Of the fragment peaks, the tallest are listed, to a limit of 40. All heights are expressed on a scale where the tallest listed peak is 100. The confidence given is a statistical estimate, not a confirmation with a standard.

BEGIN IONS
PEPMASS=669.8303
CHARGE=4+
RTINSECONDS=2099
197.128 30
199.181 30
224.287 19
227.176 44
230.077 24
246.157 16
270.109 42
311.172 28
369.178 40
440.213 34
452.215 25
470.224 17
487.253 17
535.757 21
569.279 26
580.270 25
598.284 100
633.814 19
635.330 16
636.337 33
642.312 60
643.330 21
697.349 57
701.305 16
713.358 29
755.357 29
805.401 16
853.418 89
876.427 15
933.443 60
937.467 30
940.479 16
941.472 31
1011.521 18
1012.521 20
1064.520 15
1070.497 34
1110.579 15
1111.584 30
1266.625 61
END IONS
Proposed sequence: (ac)-M(ox)DAVTQVPAPVNEPVHGYAPGSPER
Estimated confidence: 90%
Mods: acetylation on the N-terminus and oxidation on M1
Elemental formula: C116H178N32O39S
Calculated mass: 2675.2650 Da
Matched intensity: 45%
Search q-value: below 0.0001
Order taken from the database: M1-V7, P8-A9, P10-V11, N12-E13, P14-V15, P20-R25
Annotated peaks:
311.17  internal PVN
440.21  internal PVNE
535.76  y10^2
569.28  y16^3
633.81  y12^2
636.34  internal PVNEPV
642.31  y6
713.36  y7
755.36  y14^2
853.42  y16^2
876.43  y8
933.44  y9
937.47  y18^2
1070.50  y10
1266.63  y12

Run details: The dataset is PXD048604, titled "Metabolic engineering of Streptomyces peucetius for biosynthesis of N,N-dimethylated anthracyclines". Organism(s): Streptomyces peucetius subsp. caesius. The peptides result from digestion with trypsin. Recorded with HCD fragmentation (instrument: Q Exactive HF).